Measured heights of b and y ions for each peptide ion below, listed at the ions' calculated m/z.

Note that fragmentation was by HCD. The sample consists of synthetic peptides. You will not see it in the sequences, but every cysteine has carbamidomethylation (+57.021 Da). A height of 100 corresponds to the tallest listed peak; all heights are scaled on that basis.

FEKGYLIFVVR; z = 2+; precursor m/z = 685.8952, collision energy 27
175.119 | 5 <y1>
274.187 | 3 <y2>
277.118 | 13 <b2>
373.256 | 3 <y3>
405.213 | 6 <b3>
462.235 | 7 <b4>
520.324 | 16 <y4>
547.840 | 100 <y9^2>
612.361 | 12 <y10^2>
625.298 | 10 <b5>
633.408 | 18 <y5>
738.382 | 6 <b6>
746.492 | 24 <y6>
851.466 | 5 <b7>
909.556 | 15 <y7>
966.577 | 66 <y8>
998.535 | 1 <b8>
1094.672 | 16 <y9>
1097.603 | 1 <b9>
1196.671 | 1 <b10>
1223.715 | 1 <y10>

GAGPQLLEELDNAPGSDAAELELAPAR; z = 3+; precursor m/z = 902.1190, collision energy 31
129.066 | 5 <b2>
175.119 | 33 <y1>
283.140 | 19 <b4>
343.209 | 67 <y3>
414.246 | 44 <y4>
524.283 | 37 <b6>
527.330 | 42 <y5>
637.367 | 24 <b7>
656.373 | 47 <y6>
698.857 | 71 <y14^2>
895.452 | 22 <b9>
898.499 | 46 <y8>
969.536 | 33 <y9>
1008.536 | 30 <b10>
1040.573 | 41 <y10>
1123.563 | 23 <b11>
1242.632 | 17 <y12>
1299.654 | 27 <y13>
1308.643 | 14 <b13>
1396.707 | 100 <y14>

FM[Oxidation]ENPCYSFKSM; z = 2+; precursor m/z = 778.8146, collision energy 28
150.058 | 8 <y1>
237.090 | 21 <y2>
295.111 | 93 <b2>
365.185 | 46 <y3>
424.154 | 32 <b3>
512.254 | 18 <y4>
538.197 | 37 <b4>
599.286 | 36 <y5>
635.249 | 8 <b5>
704.289 | 5 <b11^2>
762.349 | 19 <y6>
795.280 | 5 <b6>
922.380 | 9 <y7>
958.343 | 8 <b7>
1019.432 | 100 <y8>
1045.375 | 6 <b8>
1133.475 | 24 <y9>
1192.444 | 8 <b9>
1262.518 | 43 <y10>

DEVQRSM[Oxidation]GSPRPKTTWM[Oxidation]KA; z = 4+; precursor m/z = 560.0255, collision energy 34
218.150 | 26 <y2>
245.077 | 100 <b2>
276.136 | 7 <y4^2>
314.656 | 2 <b5^2>
326.660 | 1 <y5^2>
344.145 | 6 <b3>
365.185 | 7 <y3>
411.225 | 1 <y10^3>
460.201 | 2 <b8^2>
495.581 | 2 <b13^3>
508.255 | 6 <y13^3>
537.266 | 2 <y14^3>
551.265 | 12 <y4>
589.299 | 26 <y15^3>
616.334 | 12 <y10^2>
628.305 | 2 <b5>
631.986 | 72 <y16^3>
652.312 | 5 <y5>
665.008 | 90 <y17^3>
688.361 | 11 <y12^2>
708.023 | 4 <y18^3>
715.337 | 2 <b6>
742.867 | 4 <b13^2>
805.395 | 3 <y14^2>

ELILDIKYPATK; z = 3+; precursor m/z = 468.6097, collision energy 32
147.113 | 16 <y1>
208.629 | 5 <y4^2>
243.134 | 9 <b2>
248.160 | 22 <y2>
290.160 | 1 <y5^2>
319.198 | 6 <y3>
354.208 | 22 <y6^2>
356.218 | 1 <b3>
410.750 | 59 <y7^2>
416.250 | 67 <y4>
468.263 | 53 <y8^2>
524.805 | 100 <y9^2>
579.314 | 73 <y5>
581.348 | 39 <y10^2>
637.890 | 1 <y11^2>
707.409 | 52 <y6>
820.493 | 18 <y7>
935.520 | 33 <y8>
1048.604 | 7 <y9>

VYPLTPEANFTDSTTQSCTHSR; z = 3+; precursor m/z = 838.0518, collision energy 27
175.119 | 4 <y1>
262.151 | 3 <y2>
263.139 | 9 <b2>
360.192 | 3 <b3>
399.210 | 2 <y3>
473.276 | 1 <b4>
488.717 | 2 <y8^2>
500.258 | 2 <y4>
574.324 | 2 <b5>
582.757 | 2 <y10^2>
660.288 | 4 <y5>
690.794 | 1 <y12^2>
747.320 | 8 <y6>
764.328 | 2 <y13^2>
821.350 | 4 <y14^2>
856.868 | 5 <y15^2>
875.379 | 5 <y7>
921.390 | 3 <y16^2>
969.916 | 100 <y17^2>
976.427 | 4 <y8>
1020.440 | 41 <y18^2>
1076.982 | 6 <y19^2>
1077.474 | 7 <y9>
1125.508 | 30 <y20^2>
1126.002 | 18 <b20^2>
1164.506 | 5 <y10>
1279.533 | 4 <y11>
1380.581 | 3 <y12>

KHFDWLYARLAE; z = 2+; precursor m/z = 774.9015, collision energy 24
148.060 | 4 <y1>
219.098 | 1 <y2>
266.161 | 16 <b2>
332.182 | 1 <y3>
413.230 | 8 <b3>
488.283 | 2 <y4>
528.257 | 14 <b4>
531.264 | 1 <b8^2>
559.320 | 5 <y5>
609.314 | 3 <b9^2>
665.856 | 6 <b10^2>
701.375 | 18 <b11^2>
710.854 | 100 <y11^2>
714.336 | 4 <b5>
722.383 | 10 <y6>
827.420 | 4 <b6>
835.467 | 7 <y7>
990.483 | 2 <b7>
1021.547 | 15 <y8>
1061.520 | 2 <b8>
1136.573 | 11 <y9>
1283.642 | 21 <y10>
1420.701 | 3 <y11>

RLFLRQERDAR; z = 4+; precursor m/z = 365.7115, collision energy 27
175.119 | 17 <y1>
181.095 | 1 <y3^2>
246.156 | 95 <y2>
258.800 | 1 <y6^3>
259.146 | 26 <y4^2>
270.192 | 43 <b2>
310.834 | 3 <y7^3>
323.667 | 10 <y5^2>
343.727 | 15 <b5^2>
348.528 | 3 <y8^3>
361.183 | 26 <y3>
367.221 | 20 <b8^3>
387.696 | 31 <y6^2>
397.551 | 16 <y9^3>
405.563 | 76 <b9^3>
407.756 | 11 <b6^2>
417.261 | 67 <b3>
429.242 | 8 <b10^3>
435.246 | 100 <y10^3>
472.277 | 27 <b7^2>
522.289 | 2 <y8^2>
530.345 | 7 <b4>
595.823 | 2 <y9^2>
652.365 | 3 <y10^2>

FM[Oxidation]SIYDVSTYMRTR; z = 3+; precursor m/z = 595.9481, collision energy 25
175.119 | 1 <y1>
295.111 | 11 <b2>
382.143 | 3 <b3>
457.729 | 2 <y7^2>
495.227 | 1 <b4>
507.263 | 8 <y8^2>
564.777 | 5 <y9^2>
646.309 | 20 <y10^2>
702.851 | 10 <y11^2>
746.367 | 100 <y12^2>
755.839 | 1 <b12^2>
819.884 | 10 <y13^2>

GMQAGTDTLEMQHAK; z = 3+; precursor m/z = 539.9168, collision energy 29
147.113 | 60 <y1>
189.069 | 36 <b2>
218.150 | 23 <y2>
317.128 | 30 <b3>
355.209 | 31 <y3>
388.165 | 5 <b4>
428.721 | 6 <y7^2>
479.245 | 21 <y8^2>
483.267 | 23 <y4>
536.758 | 36 <y9^2>
587.282 | 26 <y10^2>
614.308 | 54 <y5>
615.793 | 82 <y11^2>
651.311 | 90 <y12^2>
715.341 | 26 <y13^2>
743.350 | 100 <y6>
856.435 | 42 <y7>
957.482 | 32 <y8>
1072.509 | 25 <y9>
1230.578 | 8 <y11>